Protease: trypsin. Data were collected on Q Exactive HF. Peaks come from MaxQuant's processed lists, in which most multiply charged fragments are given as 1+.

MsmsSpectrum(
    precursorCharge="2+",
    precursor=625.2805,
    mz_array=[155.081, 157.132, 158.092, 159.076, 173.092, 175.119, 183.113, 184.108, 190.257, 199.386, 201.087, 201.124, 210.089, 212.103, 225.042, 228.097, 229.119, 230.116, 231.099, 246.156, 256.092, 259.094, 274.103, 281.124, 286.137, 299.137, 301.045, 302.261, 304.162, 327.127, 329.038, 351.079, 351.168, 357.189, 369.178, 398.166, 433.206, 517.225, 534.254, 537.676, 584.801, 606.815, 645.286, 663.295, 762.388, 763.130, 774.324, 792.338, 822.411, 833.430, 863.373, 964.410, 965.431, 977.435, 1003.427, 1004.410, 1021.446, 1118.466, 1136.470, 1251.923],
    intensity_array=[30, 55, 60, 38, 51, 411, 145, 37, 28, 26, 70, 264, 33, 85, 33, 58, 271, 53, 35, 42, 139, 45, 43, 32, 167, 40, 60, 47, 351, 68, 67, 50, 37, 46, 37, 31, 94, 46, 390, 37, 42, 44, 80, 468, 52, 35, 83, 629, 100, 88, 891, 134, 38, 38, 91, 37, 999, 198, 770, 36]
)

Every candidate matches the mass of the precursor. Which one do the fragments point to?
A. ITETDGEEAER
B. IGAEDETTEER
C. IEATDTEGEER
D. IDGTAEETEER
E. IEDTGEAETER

Pick D, IDGTAEETEER. Matched b and y ion counts: 3 for A, 5 for B, 4 for C, 11 for D and 4 for E.

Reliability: secure, 99%
Interpreted peaks: 1021.45 -> y9 | 863.37 -> y7 | 1136.47 -> y10 | 792.34 -> y6 | 663.30 -> y5 | 175.12 -> y1 | 534.25 -> y4 | 304.16 -> y2 | 229.12 -> b2 | 201.12 -> a2 | 1118.47 -> y10-18 | 286.14 -> b3 | 256.09 -> internal-DGT-18 | 433.21 -> y3 | 1003.43 -> y9-18 | 212.10 -> internal-GTA-18 | 774.32 -> y6-18 | 645.29 -> y5-18 | 201.09 -> internal-AE | 158.09 -> y1-17 | 230.12 -> internal-GTA | 173.09 -> internal-TA | 517.23 -> y4-17 | 259.09 -> internal-EE | 274.10 -> internal-DGT | 159.08 -> internal-GT | 369.18 -> b4-18 | 1004.41 -> y9-17 | 231.10 -> internal-ET | 155.08 -> internal-TA-18